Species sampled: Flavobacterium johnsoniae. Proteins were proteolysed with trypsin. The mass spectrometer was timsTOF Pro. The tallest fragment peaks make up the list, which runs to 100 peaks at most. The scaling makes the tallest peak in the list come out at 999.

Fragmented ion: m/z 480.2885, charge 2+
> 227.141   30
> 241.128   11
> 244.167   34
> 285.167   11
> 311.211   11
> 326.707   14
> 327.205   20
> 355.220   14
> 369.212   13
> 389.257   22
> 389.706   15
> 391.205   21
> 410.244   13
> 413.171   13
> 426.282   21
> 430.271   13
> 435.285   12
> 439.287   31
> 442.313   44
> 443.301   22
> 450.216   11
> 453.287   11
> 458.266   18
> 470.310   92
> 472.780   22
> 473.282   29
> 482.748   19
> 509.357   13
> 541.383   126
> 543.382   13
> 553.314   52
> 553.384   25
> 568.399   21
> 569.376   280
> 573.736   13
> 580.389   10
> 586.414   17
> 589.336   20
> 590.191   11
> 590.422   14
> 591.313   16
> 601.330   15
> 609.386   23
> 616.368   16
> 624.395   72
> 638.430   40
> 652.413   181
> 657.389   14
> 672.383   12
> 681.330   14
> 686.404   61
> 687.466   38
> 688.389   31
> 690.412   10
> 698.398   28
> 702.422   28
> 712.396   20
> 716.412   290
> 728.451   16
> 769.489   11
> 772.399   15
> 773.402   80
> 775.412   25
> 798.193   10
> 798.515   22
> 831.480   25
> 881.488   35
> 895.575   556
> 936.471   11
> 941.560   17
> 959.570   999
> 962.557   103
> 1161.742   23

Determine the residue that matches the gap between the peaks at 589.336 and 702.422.
The match is leucine or isoleucine (L/I): gap 113.086, residue mass 113.084.

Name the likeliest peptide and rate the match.
TRIVVM[Oxidation]PK
Probability correct: 99%

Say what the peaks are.
mz,ion
227.141,y2-NH3
241.128,b2-NH3
244.167,y2
327.205,y3-CH4SO
391.205,y3
442.313,a4
453.287,b4-NH3
470.310,b4
541.383,a5
569.376,b5
589.336,y5
652.413,b6-CH4SO
698.398,b6-H2O
702.422,y6
716.412,b6
959.570,p